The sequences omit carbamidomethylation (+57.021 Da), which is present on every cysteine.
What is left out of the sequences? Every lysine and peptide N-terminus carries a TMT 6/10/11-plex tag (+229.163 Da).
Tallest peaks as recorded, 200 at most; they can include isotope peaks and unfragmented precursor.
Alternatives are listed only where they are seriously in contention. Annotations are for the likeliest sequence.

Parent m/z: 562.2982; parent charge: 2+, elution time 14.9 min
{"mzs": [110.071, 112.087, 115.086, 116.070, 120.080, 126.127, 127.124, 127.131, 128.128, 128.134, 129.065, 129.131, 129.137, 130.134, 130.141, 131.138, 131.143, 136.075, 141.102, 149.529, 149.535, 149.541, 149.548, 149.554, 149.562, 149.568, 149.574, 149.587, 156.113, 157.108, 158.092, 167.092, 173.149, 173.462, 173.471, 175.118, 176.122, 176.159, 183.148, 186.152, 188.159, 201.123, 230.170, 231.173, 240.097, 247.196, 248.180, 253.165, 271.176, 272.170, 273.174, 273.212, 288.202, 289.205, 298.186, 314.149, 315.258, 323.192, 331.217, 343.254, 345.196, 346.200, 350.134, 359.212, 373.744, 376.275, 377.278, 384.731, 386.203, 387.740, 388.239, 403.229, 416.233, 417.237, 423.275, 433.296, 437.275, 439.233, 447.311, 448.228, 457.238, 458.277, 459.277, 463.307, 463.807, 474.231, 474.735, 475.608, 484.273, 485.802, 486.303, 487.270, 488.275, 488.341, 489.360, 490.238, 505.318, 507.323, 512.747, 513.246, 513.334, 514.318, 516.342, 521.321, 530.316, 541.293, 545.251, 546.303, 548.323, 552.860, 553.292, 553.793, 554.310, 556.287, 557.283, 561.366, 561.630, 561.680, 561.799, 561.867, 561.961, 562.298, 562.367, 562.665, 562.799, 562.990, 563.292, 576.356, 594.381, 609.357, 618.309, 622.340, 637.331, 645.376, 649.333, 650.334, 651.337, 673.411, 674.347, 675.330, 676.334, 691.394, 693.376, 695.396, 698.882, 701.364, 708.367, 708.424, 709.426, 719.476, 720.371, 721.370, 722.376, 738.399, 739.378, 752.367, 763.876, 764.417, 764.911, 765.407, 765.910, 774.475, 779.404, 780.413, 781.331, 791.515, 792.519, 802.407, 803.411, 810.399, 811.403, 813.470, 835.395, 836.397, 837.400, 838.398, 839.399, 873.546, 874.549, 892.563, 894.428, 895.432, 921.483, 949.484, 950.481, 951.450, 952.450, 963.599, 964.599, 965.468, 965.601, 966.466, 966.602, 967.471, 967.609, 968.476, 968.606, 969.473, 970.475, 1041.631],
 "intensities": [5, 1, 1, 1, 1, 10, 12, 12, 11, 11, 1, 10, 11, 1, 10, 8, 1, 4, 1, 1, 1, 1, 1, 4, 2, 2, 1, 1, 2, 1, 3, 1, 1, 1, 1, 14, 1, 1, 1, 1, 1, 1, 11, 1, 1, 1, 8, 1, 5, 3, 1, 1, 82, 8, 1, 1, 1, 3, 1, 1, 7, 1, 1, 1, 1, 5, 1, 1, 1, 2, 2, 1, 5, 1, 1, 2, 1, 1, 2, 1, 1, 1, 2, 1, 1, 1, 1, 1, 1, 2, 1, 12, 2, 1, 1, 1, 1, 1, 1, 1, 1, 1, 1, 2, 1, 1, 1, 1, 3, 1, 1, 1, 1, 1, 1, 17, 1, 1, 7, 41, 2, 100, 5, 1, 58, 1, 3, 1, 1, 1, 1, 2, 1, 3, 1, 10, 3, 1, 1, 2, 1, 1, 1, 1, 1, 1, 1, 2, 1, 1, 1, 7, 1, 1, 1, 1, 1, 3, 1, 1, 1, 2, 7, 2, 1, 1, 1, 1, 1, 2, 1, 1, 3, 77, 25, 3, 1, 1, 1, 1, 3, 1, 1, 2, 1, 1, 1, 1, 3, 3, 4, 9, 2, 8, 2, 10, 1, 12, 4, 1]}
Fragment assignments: 175.118 is y1, 288.202 is y2, 403.229 is y3, 637.331 is y5, 708.367 is y6, 779.404 is y7, 345.196 is b1, 416.233 is b2, 487.270 is b3, 650.334 is b4, 721.370 is b5, 836.397 is b6, 949.484 is b7, 157.108 is y1-H2O, 158.092 is y1-NH3, 271.176 is y2-NH3, 386.203 is y3-NH3, 457.238 is y4-NH3, 459.277 is a3, 622.340 is a4, 693.376 is a5, 921.483 is a7, 553.292 is p-H2O^2, 562.298 is p^2, 350.134 is YAD internal, 112.087 is R-NH3 immonium, 136.075 is Y immonium, 230.170 is tag ion, 126.127 is reporter, 127.124 is reporter, 127.131 is reporter, 128.128 is reporter, 128.134 is reporter, 129.131 is reporter, 129.137 is reporter, 130.134 is reporter, 130.141 is reporter, 131.138 is reporter, 131.143 is reporter, 176.122 is y1+i, 231.173 is tag ion+i, 289.205 is y2+i, 346.200 is b1+i, 417.237 is b2+i, 488.275 is b3+i, 553.793 is p-H2O^2+i, 562.799 is p^2+i, 651.337 is b4+i, 722.376 is b5+i, 780.413 is y7+i, 837.400 is b6+i, 838.398 is b6+2i, 839.399 is b6+3i, 950.481 is b7+i
Ranking:
1. DAAYADLR (99%)
Theoretical neutral mass: 1122.5872 Da
Mass error: -4.8 ppm
Bonds covered: 7 of 7
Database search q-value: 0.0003
Source protein: Protein BZZ1 (CTHT_0052420, G0SDN6)
Location: 147-154
Protein's organism: Chaetomium thermophilum
Observed mass: 1122.582 Da

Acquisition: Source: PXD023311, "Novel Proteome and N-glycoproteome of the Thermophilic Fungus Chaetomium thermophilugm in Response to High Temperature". The sample derives from Thermochaetoides thermophila. The sample: strain: CGMCC 3.17990; material: mycelium; medium: CCM medium; time: 3 days growth; temperature: 30, 50 and 55 °C mixed in one TMT set; fraction: 6. Proteolysis was carried out with trypsin. Acquisition details: instrument Q Exactive Plus, fragmentation HCD.